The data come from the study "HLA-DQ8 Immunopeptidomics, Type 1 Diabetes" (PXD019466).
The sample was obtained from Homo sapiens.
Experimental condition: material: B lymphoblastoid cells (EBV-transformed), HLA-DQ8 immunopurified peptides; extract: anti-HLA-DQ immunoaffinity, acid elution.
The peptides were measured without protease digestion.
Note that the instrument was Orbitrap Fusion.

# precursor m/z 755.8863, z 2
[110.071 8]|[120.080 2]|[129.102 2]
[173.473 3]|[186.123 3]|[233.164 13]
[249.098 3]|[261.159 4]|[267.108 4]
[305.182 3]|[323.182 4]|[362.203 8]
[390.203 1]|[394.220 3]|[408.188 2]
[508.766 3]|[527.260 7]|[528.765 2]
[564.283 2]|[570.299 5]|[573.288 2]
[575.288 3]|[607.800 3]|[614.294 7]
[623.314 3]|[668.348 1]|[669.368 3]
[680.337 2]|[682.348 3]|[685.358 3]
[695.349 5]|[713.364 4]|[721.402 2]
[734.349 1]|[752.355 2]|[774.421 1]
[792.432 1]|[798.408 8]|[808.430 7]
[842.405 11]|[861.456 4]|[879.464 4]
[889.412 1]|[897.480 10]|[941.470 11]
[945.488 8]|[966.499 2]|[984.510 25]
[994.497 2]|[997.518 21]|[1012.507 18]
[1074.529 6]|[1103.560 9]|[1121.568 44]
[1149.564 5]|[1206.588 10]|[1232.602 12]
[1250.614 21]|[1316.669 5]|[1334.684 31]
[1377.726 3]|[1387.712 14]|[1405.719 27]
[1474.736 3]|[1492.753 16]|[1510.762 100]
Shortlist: {"FIEHSVEVAHGKAS": "99%"}
Formula: C67H103N19O21; Calculated monoisotopic mass: 1509.7576 Da; Mass error: +0.3 ppm; Cleavages seen: 13 of 13; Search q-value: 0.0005; Protein match: Lysosomal-associated transmembrane protein 5 (LAPTM5, Q13571)
Identified fragments: immonium H = 110.071, immonium F = 120.080, internal-GK = 186.123, a2+ = 233.164, internal-EH-H2O = 249.098, b2+ = 261.159, internal-EH = 267.108, y3+ = 305.182, internal-HGK = 323.182, y4+ = 362.203, b3+ = 390.203, internal-AHGK = 394.220, b4+ = 527.260, y6+ = 570.299, b10++ = 575.288, b5+ = 614.294, y7+ = 669.368, y13++ = 682.348, b6-H2O+ = 695.349, b6+ = 713.364, y8+ = 798.408, b7+ = 842.405, y9-H2O+ = 879.464, y9+ = 897.480, b8+ = 941.470, y10-H2O+ = 966.499, y10+ = 984.510, b9-H2O+ = 994.497, b9+ = 1012.507, y11-H2O+ = 1103.560, y11+ = 1121.568, b10+ = 1149.564, b11+ = 1206.588, y12-H2O+ = 1232.602, y12+ = 1250.614, b12-H2O+ = 1316.669, b12+ = 1334.684, a13+ = 1377.726, b13-H2O+ = 1387.712, b13+ = 1405.719, precursor+ = 1510.762